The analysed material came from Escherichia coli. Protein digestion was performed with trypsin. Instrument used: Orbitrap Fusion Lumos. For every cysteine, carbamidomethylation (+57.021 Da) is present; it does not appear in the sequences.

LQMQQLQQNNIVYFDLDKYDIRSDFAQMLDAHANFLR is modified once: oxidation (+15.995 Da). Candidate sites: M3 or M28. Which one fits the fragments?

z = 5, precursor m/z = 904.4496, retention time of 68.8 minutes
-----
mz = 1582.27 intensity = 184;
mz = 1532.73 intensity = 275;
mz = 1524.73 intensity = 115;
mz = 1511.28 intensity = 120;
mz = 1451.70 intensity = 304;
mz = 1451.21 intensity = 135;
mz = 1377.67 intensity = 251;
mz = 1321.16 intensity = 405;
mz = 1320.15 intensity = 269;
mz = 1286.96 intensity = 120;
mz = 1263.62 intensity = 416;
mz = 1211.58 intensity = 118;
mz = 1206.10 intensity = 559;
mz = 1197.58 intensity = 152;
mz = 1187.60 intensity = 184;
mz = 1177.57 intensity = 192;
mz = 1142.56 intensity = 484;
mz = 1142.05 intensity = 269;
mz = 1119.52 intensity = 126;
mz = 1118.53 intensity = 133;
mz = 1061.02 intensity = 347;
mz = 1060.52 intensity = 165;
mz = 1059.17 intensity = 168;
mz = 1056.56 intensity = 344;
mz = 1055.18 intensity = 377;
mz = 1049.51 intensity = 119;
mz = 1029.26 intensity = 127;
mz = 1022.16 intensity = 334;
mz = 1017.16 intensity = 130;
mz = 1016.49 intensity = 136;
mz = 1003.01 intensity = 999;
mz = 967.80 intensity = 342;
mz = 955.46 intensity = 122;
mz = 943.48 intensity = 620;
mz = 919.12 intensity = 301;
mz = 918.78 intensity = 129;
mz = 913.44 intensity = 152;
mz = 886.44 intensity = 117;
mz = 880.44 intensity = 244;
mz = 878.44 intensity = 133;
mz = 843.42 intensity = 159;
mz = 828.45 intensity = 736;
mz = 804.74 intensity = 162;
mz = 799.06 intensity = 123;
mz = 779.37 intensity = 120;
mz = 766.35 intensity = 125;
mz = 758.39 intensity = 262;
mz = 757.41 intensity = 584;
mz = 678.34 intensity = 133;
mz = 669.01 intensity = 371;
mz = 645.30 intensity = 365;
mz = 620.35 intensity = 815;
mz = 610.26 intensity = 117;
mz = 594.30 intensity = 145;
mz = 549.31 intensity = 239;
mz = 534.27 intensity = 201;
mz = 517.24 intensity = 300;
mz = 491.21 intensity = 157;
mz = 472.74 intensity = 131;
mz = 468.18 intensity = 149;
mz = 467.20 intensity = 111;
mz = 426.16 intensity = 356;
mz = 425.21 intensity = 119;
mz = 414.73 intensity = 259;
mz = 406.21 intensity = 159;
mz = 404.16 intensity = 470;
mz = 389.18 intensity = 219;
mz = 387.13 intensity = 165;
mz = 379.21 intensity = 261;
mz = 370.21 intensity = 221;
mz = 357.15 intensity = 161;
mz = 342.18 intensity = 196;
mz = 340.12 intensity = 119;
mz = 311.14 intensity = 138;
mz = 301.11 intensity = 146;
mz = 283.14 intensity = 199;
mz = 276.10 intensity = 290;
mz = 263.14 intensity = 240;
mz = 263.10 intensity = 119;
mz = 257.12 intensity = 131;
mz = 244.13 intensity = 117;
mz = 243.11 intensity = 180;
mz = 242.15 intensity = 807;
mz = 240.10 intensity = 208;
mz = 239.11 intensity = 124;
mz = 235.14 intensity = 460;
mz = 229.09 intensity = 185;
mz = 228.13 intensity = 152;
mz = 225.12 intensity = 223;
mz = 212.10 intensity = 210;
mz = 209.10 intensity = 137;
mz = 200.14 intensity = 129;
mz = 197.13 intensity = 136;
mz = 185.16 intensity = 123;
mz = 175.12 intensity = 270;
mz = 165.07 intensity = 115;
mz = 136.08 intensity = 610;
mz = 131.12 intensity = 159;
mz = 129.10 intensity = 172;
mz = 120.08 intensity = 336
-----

The fragment evidence, y17(2+) at 1003.01, y20(2+) at 1206.10 and y21(2+) at 1263.62, agrees with M3 but not with M28. The peptide is LQM(+15.99)QQLQQNNIVYFDLDKYDIRSDFAQMLDAHANFLR, with the modification on M3.

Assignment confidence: near certain, 99%
Matched peaks:
120.08 → immonium F
136.08 → immonium Y
175.12 → y1
200.14 → internal NI-CO
209.10 → internal AH
225.12 → b2-NH3
228.13 → internal NI
229.09 → internal NN
235.14 → internal VY-CO
242.15 → b2
243.11 → internal QN
244.13 → internal DK
257.12 → internal QQ
263.10 → internal FD
263.14 → internal VY
276.10 → internal QM(+15.99)
283.14 → internal YF-CO
311.14 → internal YF
342.18 → internal NNI
357.15 → internal QNN
370.21 → internal QQL
379.21 → y6(2+)
389.18 → b3
404.16 → internal QM(+15.99)Q
406.21 → y7-NH3(2+)
414.73 → y7(2+)
426.16 → internal YFD
491.21 → internal FDLD
517.24 → b4
549.31 → y4
594.30 → y10(2+)
620.35 → y5
645.30 → b5
669.01 → y17(3+)
757.41 → y6
758.39 → b6
828.45 → y7
880.44 → y22(3+)
886.44 → b7
918.78 → y23(3+)
919.12 → y23(3+) iso1
943.48 → y8
967.80 → y24(3+)
1003.01 → y17(2+)
1022.16 → y25(3+)
1055.18 → y26(3+)
1056.56 → y9
1060.52 → y18(2+)
1061.02 → y18(2+) iso1
1142.05 → y19(2+)
1142.56 → y19(2+) iso1
1187.60 → y10
1197.58 → y20-NH3(2+)
1206.10 → y20(2+)
1263.62 → y21(2+)
1320.15 → y22(2+)
1377.67 → y23(2+)
1451.21 → y24(2+)
1451.70 → y24(2+) iso1
1532.73 → y25(2+)
1582.27 → y26(2+)